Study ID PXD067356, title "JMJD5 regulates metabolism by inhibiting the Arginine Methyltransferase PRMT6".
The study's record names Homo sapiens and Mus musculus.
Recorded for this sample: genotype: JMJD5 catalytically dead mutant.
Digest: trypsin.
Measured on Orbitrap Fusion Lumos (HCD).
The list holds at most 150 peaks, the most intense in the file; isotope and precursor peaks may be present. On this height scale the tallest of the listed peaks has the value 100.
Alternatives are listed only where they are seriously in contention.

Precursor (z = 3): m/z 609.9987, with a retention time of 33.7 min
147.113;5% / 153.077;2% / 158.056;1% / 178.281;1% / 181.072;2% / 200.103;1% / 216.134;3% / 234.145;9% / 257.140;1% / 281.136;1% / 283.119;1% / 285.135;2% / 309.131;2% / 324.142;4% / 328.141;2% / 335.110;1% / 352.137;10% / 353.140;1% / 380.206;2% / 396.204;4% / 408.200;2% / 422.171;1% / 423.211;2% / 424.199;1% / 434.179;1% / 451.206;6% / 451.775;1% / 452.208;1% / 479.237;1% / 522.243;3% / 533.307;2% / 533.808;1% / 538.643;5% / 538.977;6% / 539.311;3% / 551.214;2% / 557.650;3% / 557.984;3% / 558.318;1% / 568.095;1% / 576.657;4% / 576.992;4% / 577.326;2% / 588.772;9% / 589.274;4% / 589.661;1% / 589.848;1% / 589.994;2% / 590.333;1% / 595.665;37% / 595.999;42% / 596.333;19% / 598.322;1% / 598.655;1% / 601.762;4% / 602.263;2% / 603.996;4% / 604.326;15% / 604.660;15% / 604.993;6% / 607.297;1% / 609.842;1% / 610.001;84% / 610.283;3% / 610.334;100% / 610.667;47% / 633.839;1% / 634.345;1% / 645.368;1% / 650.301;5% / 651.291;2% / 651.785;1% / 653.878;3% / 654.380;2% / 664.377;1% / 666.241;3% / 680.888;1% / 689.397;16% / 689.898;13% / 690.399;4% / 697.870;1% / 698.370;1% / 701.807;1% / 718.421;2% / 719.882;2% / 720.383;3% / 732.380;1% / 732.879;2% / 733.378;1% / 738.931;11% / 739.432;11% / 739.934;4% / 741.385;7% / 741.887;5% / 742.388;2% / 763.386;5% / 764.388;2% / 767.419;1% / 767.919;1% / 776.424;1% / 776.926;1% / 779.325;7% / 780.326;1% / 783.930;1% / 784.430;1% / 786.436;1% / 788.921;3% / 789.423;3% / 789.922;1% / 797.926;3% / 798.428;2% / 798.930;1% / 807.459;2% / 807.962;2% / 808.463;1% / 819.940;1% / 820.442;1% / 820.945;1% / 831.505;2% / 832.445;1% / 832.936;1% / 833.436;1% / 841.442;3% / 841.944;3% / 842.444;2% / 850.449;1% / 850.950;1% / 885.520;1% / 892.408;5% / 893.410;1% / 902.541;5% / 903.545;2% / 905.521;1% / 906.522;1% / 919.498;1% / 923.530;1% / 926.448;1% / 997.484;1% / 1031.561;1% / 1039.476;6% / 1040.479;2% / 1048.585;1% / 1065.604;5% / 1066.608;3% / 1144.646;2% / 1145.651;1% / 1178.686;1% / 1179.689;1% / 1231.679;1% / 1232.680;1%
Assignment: (+43.01)-GGGHVAQIYAIRQSISK
Probability correct: 0.80
Competing matches: anything else (confidence 0.20)
Assignments: [(610.334, "precursor^3 iso1"), (610.001, "precursor^3"), (610.667, "precursor^3 iso2"), (689.397, "y12^2"), (604.326, "precursor-NH3^3"), (604.660, "precursor-NH3^3 iso1"), (689.898, "y12^2 iso1"), (738.931, "y13^2"), (739.432, "y13^2 iso1"), (352.137, "b4"), (234.145, "y2"), (741.385, "b14^2"), (538.977, "y14^3 iso1"), (604.993, "precursor-NH3^3 iso2"), (451.206, "b5"), (741.887, "b14^2 iso1"), (650.301, "b7"), (147.113, "y1"), (538.643, "y14^3"), (763.386, "b8"), (1065.604, "y9"), (902.541, "y8"), (690.399, "y12^2 iso2"), (739.934, "y13^2 iso2"), (576.992, "y16^3 iso1"), (603.996, "precursor-H2O^3"), (576.657, "y16^3"), (324.142, "a4"), (789.423, "b15-H2O^2 iso1"), (841.944, "b16^2 iso1"), (788.921, "b15-H2O^2"), (522.243, "b6"), (841.442, "b16^2"), (216.134, "y2-H2O"), (797.926, "b15^2"), (557.650, "y15^3"), (557.984, "y15^3 iso1"), (653.878, "y11^2"), (1066.608, "y9 iso1"), (539.311, "y14^3 iso2"), (798.428, "b15^2 iso1"), (807.962, "y14^2 iso1"), (807.459, "y14^2"), (654.380, "y11^2 iso1"), (732.879, "b14-H2O^2 iso1"), (831.505, "y7"), (577.326, "y16^3 iso2"), (903.545, "y8 iso1"), (764.388, "b8 iso1"), (423.211, "a5"), (842.444, "b16^2 iso2"), (533.307, "y9^2"), (742.388, "b14^2 iso2"), (718.421, "y6"), (697.870, "b13^2"), (1178.686, "y10"), (732.380, "b14-H2O^2"), (589.848, "y10^2"), (832.936, "b16-NH3^2"), (789.922, "b15-H2O^2 iso2"), (353.140, "b4 iso1"), (200.103, "int AQ"), (885.520, "y8-NH3"), (452.208, "b5 iso1"), (926.448, "b9"), (633.839, "b12^2"), (698.370, "b13^2 iso1"), (680.888, "y12-NH3^2"), (798.930, "b15^2 iso2"), (832.445, "b16-H2O^2"), (533.808, "y9^2 iso1"), (558.318, "y15^3 iso2"), (1048.585, "y9-NH3"), (833.436, "b16-NH3^2 iso1"), (997.484, "b10"), (645.368, "y11-NH3^2"), (158.056, "b2"), (733.378, "b14-H2O^2 iso2"), (808.463, "y14^2 iso2"), (1179.689, "y10 iso1"), (451.775, "y8^2"), (634.345, "b12^2 iso1")]